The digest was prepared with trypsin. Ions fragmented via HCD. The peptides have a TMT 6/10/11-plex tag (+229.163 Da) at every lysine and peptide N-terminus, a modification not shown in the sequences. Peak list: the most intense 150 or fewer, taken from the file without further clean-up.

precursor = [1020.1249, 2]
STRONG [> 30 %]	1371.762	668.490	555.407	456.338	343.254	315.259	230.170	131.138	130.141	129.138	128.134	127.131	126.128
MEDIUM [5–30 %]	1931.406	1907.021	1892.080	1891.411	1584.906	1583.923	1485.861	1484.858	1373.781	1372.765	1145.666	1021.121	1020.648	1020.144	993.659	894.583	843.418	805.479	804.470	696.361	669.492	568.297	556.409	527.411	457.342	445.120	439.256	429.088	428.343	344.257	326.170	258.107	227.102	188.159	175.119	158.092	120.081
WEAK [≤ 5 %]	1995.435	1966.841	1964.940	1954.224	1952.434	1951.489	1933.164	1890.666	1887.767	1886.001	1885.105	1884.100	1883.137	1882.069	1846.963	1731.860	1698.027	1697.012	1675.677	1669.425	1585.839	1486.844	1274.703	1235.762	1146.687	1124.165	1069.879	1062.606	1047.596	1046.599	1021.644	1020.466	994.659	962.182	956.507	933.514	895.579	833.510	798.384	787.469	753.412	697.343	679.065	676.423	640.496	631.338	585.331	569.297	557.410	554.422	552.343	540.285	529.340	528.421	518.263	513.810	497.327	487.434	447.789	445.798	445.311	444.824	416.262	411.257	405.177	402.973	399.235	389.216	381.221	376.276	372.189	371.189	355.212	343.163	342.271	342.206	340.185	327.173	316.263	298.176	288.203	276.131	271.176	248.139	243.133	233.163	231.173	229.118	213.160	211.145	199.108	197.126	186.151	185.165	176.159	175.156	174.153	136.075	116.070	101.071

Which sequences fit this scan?
LLVLPEVLEQFIQLR
Conf.: good, 90%

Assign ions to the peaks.
y1 175.119, y2 288.203, y3 416.262, y4 529.340, y6 804.470, y7 933.514, y8 1046.599, y9 1145.666, y10 1274.703, y11 1371.762, y12 1484.858, y13 1583.923, y14 1697.012, b1 343.254, b2 456.338, b3 555.407, b4 668.490, b6 894.583, b7 993.659, y1-NH3 158.092, y2-NH3 271.176, y3-NH3 399.235, a1 315.259, a2 428.343, a3 527.411, a4 640.496, internal LV-CO 185.165, internal PE-CO 199.108, internal LP 211.145, internal LV 213.160, internal PE 227.102, internal EV 229.118, internal LE 243.133, internal EQ 258.107, internal PEV 326.170, internal LPE 340.185, internal QFI 389.216, internal EQF 405.177, internal VLPE 439.256, internal LEQF 518.263, internal PEVLE 568.297, Imm-Q 101.071, Imm-F 120.081, cleaved tag 230.170, tag reporter 126.128, tag reporter 127.131, tag reporter 128.134, tag reporter 129.138, tag reporter 130.141, tag reporter 131.138, cleaved tag 13C 231.173, a1 13C 316.263, internal PEV 13C 327.173, b1 13C 344.257, b2 13C 457.342, b3 13C 556.409, b3 13C2 557.410, internal PEVLE 13C 569.297, b4 13C 669.492, y6 13C 805.479, b6 13C 895.579, b7 13C 994.659, y8 13C 1047.596, y11 13C 1372.765, y12 13C 1485.861, y14 13C 1698.027